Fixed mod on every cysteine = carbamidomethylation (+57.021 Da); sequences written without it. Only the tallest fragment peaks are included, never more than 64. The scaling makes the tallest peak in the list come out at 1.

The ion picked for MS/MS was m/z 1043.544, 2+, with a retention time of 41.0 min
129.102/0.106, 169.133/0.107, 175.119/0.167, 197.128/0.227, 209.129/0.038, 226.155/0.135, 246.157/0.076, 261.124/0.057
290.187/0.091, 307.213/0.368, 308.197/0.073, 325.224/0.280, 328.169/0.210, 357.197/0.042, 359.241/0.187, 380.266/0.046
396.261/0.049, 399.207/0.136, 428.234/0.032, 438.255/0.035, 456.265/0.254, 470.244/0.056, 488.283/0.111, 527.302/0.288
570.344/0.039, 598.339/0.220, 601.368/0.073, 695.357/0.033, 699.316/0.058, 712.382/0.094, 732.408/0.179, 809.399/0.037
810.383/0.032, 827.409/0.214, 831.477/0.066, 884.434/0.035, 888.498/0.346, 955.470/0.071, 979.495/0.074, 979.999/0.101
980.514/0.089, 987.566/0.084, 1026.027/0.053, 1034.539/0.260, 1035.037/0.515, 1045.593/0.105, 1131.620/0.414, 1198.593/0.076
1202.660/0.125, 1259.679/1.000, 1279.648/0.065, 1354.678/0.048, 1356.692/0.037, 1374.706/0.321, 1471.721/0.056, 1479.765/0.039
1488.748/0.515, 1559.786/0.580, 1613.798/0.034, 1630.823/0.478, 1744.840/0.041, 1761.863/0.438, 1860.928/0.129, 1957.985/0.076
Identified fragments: 175.12 y1 +R | 246.16 y2 +A | 359.24 y3 +I | 488.28 y4 +E | 601.37 y5 +I | 732.41 y6 +M | 831.48 y7 +V | 888.50 y8 +G | 987.57 y9 +V | 1131.62 y11 +SG | 1202.66 y12 +A | 1259.68 y13 +G | 1374.71 y14 +D | 1488.75 y15 +N | 1559.79 y16 +A | 1630.82 y17 +A | 1761.86 y18 +M | 1860.93 y19 +V | 1957.99 y20 +P | 979.50 y20(2+) | 226.16 b2 +KP | 325.22 b3 +V | 456.27 b4 +M | 527.30 b5 +A | 598.34 b6 +A | 712.38 b7 +N | 827.41 b8 +D | 884.43 b9 +G | 955.47 b10 +A | 1198.59 b13 +SGV | 1354.68 b15 +GV | 1356.69 y14-H2O | 1471.72 y15-NH3 | 1613.80 y17-NH3 | 1744.84 y18-NH3 | 209.13 b2-NH3 | 307.21 b3-H2O | 308.20 b3-NH3 | 438.26 b4-H2O | 695.36 b7-NH3 | 809.40 b8-H2O | 810.38 b8-NH3 | 570.34 a6 | 1034.54 p-H2O(2+) | 1035.04 p-NH3(2+) | 169.13 internal PV-CO | 197.13 internal PV | 328.17 internal PVM | 399.21 internal PVMA | 470.24 internal PVMAA | 980.00 y20(2+)+i
Possible sequences:
1. KPVMAANDGASGVGVMIEIAR (possible, 50%)
2. KPVMAANDGASGVGVMIELAR (possible, 50%)
I/L variants: identical fragment masses.
Measured neutral mass: 2085.073 Da

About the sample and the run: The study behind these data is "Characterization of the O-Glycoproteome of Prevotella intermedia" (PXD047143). Sample species: Prevotella intermedia ATCC 25611 = DSM 20706. The proteins were cleaved with trypsin. The spectra were recorded on Orbitrap Fusion Lumos.